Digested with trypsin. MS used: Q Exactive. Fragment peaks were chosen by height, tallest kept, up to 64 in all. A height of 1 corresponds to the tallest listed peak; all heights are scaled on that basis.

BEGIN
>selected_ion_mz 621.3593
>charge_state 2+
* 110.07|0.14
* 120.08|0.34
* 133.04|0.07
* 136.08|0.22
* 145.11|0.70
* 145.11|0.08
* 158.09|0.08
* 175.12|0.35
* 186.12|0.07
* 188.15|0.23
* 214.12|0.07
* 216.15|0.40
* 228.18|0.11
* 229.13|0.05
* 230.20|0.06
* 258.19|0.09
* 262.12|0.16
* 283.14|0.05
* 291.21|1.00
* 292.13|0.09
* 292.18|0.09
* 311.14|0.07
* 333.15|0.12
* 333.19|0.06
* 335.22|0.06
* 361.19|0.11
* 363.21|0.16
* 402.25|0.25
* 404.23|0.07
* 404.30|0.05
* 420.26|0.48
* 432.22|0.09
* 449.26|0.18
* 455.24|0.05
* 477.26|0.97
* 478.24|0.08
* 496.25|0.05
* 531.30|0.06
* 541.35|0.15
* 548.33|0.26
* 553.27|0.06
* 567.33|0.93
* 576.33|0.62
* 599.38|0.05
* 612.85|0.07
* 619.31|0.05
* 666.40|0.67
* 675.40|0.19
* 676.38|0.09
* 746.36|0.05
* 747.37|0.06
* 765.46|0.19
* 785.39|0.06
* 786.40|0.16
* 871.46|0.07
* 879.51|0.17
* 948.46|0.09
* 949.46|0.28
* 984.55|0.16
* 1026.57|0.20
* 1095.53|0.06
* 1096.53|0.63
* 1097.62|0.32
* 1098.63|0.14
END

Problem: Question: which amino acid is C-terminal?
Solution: The residue is lysine (K).

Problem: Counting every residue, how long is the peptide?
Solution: A total of 8 residues.

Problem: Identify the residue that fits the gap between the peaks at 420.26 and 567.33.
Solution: A gap of 147.07 fits phenylalanine (F), residue mass 147.07.

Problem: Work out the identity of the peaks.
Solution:
y1 +K[iTRAQ4plex]	291.21
y2 +E	420.26
y3 +F	567.33
y4 +V	666.40
y5 +V	765.46
y6 +N	879.51
y7 +F	1026.57
b1 +[iTRAQ4plex]-A	216.15
b2 +F	363.21
b3 +N	477.26
b4 +V	576.33
b5 +V	675.40
y2-H2O	402.25
a1	188.15
a2	335.22
a3	449.26
a4	548.33
precursor-NH3 2+	612.85
internal NV-CO	186.12
internal NV	214.12
internal FN	262.12
internal FNV	361.19
immonium F	120.08
whole tag	145.11

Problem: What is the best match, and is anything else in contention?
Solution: [iTRAQ4plex]-AFNVVFEK[iTRAQ4plex]
Match probability: 99%

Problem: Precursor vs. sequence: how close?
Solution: The mass error is -1.5 ppm, as the calculated m/z is 621.3602.

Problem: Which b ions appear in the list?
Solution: b1, b2, b3, b4 and b5.

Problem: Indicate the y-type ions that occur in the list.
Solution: y1, y2, y3, y4, y5, y6 and y7.

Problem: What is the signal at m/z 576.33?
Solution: m/z 576.33 is identified as b4, representing the first 4 residues (AFNV), charge 1+.